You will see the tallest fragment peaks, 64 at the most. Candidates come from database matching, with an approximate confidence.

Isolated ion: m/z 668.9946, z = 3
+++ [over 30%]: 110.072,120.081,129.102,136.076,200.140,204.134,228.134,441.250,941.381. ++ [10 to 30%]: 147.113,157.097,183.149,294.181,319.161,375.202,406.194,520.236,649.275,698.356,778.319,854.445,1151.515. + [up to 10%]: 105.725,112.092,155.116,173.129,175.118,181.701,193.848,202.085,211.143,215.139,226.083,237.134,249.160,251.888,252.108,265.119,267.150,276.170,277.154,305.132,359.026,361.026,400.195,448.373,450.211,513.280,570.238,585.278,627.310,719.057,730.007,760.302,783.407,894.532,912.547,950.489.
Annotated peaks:
- y1, 147.113
- y2, 204.134
- y3, 319.161
- y4, 406.194
- y5, 520.236
- y6, 649.275
- y7, 778.319
- y8, 941.381
- y10, 1151.515
- b2, 157.097
- b7, 783.407
- b8, 854.445
- y5-NH3^2+, 252.108
- y7-H2O, 760.302
- a2, 129.102
- int(PL-CO), 183.149
- int(PL), 211.143
- int(VH), 237.134
- int(IY-CO), 249.160
- int(IY), 277.154
- int(YVH), 400.195
- int(IYVH), 513.280
- immonium H, 110.072
- immonium Y, 136.076
Peptide: GVIYVHNAPLYEENSDGK
Match probability: 99%
Alternatives: nothing close
Molecular formula: C89H133N23O30 | Theoretical neutral mass: 2003.9589 Da | Precursor error: +1.5 ppm | Bonds covered: 11 of 17 | Source protein: Lipoprotein (TPE_0459, S5ZSA3) | Residues the ladder does not order: G1-V2, I3-N7, P9-L10

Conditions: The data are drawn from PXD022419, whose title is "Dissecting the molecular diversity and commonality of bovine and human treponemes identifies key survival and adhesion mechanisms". The sample: organism: Treponema pedis; material: cell pellet. The protease used was trypsin. Mass spectrometer: Q Exactive.